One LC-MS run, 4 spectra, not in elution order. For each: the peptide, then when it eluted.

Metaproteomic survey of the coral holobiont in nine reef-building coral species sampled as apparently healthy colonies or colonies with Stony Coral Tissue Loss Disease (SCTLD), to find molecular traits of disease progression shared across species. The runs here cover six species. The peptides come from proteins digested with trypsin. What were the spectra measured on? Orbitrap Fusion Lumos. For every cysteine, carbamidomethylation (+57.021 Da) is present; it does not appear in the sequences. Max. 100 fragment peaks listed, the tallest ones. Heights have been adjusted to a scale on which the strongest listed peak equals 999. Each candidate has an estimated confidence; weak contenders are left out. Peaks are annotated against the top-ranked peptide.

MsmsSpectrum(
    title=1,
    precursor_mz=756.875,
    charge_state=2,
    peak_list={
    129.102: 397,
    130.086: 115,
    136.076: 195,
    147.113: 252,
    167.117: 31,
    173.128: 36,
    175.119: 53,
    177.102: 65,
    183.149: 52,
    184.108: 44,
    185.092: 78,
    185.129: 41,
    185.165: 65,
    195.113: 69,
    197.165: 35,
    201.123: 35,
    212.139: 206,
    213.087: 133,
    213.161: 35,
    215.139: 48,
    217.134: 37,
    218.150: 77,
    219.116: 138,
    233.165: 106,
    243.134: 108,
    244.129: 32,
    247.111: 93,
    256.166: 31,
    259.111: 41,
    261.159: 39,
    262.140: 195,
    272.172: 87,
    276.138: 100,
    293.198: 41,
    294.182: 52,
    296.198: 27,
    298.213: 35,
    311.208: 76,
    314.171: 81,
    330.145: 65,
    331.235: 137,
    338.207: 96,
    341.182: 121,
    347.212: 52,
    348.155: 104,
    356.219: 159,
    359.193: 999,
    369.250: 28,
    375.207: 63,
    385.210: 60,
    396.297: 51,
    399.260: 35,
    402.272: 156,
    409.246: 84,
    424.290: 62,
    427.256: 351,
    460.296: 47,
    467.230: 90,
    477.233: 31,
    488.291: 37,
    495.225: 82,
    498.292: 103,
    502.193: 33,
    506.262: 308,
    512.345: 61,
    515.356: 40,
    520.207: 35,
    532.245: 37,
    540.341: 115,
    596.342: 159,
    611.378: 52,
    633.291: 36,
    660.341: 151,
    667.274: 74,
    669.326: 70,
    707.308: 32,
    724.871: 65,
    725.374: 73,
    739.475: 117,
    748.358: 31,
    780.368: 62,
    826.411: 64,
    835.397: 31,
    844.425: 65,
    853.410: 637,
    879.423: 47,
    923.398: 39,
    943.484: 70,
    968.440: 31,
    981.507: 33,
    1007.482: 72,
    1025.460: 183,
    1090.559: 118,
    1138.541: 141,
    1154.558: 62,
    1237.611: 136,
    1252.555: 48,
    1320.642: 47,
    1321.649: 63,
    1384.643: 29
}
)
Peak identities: 147.113 y_1 +K | 262.140 y_2 +D | 359.193 y_3 +P | 506.262 y_4 +F | 669.326 y_5 +Y | 853.410 y_7 +PS | 968.440 y_8 +D | 1025.460 y_9 +G | 1138.541 y_10 +I | 1237.611 y_11 +V | 1384.643 y_12 +M(ox) | 276.138 b_2 +KM(ox) | 375.207 b_3 +V | 488.291 b_4 +I | 660.341 b_6 +GD | 844.425 b_8 +PS | 1007.482 b_9 +Y | 1154.558 b_10 +F | 129.102 y_1-H2O | 130.086 y_1-NH3 | 244.129 y_2-H2O | 341.182 y_3-H2O | 835.397 y_7-H2O | 1320.642 y_12-CH4SO | 212.139 b_2-CH4SO | 259.111 b_2-NH3 | 311.208 b_3-CH4SO | 424.290 b_4-CH4SO | 596.342 b_6-CH4SO | 826.411 b_8-H2O | 943.484 b_9-CH4SO | 1090.559 b_10-CH4SO | 347.212 a_3 | 460.296 a_4 | 724.871 prec-CH4SO++ | 748.358 prec-NH3++ | 185.092 internal PS | 185.165 internal VI-CO | 213.087 internal DP | 213.161 internal VI | 219.116 internal M(ox)V-CO | 247.111 internal M(ox)V | 330.145 internal PSY-H2O | 348.155 internal PSY | 385.210 internal VIGD | 495.225 internal PSYF | 707.308 internal PSYFPD | 136.076 Y immonium | 725.374 prec-CH4SO++ isotope | 1321.649 y_12-CH4SO isotope
Peptide: KM(ox)VIGDPSYFPDK [0.99]
Recorded at 34.5 min

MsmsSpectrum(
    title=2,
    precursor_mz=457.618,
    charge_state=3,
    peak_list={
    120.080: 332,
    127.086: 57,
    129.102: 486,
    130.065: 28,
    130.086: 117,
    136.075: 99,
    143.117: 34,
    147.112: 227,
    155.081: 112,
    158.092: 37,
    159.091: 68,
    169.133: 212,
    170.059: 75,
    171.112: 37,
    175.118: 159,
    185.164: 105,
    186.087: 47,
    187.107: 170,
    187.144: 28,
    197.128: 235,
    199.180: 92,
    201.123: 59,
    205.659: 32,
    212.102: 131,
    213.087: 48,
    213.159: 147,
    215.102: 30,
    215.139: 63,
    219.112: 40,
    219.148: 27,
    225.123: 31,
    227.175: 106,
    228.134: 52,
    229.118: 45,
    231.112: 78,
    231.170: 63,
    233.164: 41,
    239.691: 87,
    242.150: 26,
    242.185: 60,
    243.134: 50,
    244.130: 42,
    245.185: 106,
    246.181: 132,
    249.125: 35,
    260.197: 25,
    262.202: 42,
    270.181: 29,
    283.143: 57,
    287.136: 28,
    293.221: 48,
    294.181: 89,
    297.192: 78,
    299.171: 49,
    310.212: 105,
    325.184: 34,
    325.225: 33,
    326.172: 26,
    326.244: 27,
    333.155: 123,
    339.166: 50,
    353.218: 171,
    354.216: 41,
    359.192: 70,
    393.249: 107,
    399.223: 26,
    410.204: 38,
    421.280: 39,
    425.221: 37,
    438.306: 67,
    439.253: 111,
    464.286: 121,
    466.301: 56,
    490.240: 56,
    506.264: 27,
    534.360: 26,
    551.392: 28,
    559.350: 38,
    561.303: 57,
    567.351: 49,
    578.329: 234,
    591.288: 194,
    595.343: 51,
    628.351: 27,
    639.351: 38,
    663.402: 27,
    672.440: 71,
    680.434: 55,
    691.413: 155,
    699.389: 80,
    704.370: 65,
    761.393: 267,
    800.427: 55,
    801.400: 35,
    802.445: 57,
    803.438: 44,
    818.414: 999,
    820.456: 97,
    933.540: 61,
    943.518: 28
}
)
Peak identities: 147.112 y_1 +K | 246.181 y_2 +V | 393.249 y_3 +F | 197.128 y_3++ | 464.286 y_4 +A | 578.329 y_5 +N | 691.413 y_6 +L | 820.456 y_7 +E | 933.540 y_8 +L | 242.185 b_2 +LK | 438.306 b_4 +PV | 551.392 b_5 +L | 680.434 b_6 +E | 129.102 y_1-H2O | 130.086 y_1-NH3 | 561.303 y_5-NH3 | 802.445 y_7-H2O | 421.280 b_4-NH3 | 534.360 b_5-NH3 | 663.402 b_6-NH3 | 299.171 internal LNA | 310.212 internal PVL | 325.225 internal KPV | 333.155 internal NAF | 439.253 internal PVLE | 120.080 F immonium
Peptide: LKPVLELNAFVK [0.99]
Recorded at 47.6 min

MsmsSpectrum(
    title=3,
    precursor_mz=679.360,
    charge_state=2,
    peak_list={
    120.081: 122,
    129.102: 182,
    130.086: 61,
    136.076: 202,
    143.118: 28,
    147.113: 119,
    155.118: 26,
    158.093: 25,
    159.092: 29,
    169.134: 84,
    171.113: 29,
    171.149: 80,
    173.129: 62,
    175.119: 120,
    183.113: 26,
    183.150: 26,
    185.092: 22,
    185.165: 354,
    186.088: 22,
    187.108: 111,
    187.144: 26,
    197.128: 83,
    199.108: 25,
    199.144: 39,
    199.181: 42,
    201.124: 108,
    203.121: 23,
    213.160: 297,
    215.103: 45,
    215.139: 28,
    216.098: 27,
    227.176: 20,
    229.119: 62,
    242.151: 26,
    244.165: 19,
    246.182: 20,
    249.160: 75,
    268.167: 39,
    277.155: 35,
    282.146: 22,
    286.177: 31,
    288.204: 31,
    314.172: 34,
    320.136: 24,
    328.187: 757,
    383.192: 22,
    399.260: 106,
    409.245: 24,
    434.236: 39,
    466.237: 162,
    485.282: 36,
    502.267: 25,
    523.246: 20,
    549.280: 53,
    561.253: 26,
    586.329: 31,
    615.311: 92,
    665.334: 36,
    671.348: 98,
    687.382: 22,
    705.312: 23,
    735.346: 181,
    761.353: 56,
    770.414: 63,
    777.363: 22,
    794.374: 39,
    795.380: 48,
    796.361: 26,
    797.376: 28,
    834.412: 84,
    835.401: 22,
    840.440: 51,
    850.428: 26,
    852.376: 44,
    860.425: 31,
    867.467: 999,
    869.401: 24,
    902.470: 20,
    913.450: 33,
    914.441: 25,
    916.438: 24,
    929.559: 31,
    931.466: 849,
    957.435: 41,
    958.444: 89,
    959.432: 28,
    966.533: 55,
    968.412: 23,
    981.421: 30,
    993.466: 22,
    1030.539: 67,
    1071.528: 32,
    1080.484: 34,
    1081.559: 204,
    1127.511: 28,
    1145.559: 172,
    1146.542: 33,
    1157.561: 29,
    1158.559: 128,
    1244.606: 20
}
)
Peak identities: 175.119 y_1 +R | 549.280 y_5 | 735.346 y_7 +GE | 834.412 y_8 +V | 931.466 y_9 +P | 466.237 y_9++ | 1030.539 y_10 +V | 1145.559 y_11 +D | 213.160 b_2 +IV | 328.187 b_3 +D | 158.093 y_1-NH3 | 485.282 y_5-CH4SO | 671.348 y_7-CH4SO | 770.414 y_8-CH4SO | 867.467 y_9-CH4SO | 913.450 y_9-H2O | 914.441 y_9-NH3 | 434.236 y_9-CH4SO++ | 966.533 y_10-CH4SO | 1081.559 y_11-CH4SO | 409.245 b_4-H2O | 185.165 a_2 | 314.172 internal VDV | 383.192 internal PVGE
Peptide: IVDVPVGEGM(ox)LGR [0.98]
Recorded at 40.4 min

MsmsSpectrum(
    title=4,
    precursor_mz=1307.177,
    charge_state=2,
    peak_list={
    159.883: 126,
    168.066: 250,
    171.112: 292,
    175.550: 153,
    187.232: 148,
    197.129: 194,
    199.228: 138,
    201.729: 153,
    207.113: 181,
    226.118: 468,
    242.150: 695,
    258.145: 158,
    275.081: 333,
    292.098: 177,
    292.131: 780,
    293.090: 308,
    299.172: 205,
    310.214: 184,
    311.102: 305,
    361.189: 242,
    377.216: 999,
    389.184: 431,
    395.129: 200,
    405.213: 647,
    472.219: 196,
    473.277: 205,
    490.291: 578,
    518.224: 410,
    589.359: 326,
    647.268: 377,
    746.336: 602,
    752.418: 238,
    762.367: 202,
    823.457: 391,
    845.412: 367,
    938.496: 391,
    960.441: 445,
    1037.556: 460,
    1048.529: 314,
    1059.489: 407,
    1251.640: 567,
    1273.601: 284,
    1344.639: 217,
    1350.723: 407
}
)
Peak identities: 490.291 y_4 | 589.359 y_5 +V | 752.418 y_6 +Y | 823.457 y_7 +A | 938.496 y_8 +N(deam) | 1037.556 y_9 +V | 1251.640 y_11 +DV | 1350.723 y_12 +V | 1048.529 y_19++ | 171.112 b_2 +IG | 242.150 b_3 +A | 405.213 b_4 +Y | 258.145 y_2-H2O | 226.118 internal PGA | 292.131 internal GAY | 389.184 internal PGAY | 518.224 internal PGAYE | 647.268 internal PGAYEE
Peptide: IGAYLPGAYEEVVDVVN(deam)AYVLTEK [0.99]
Recorded at 73.5 min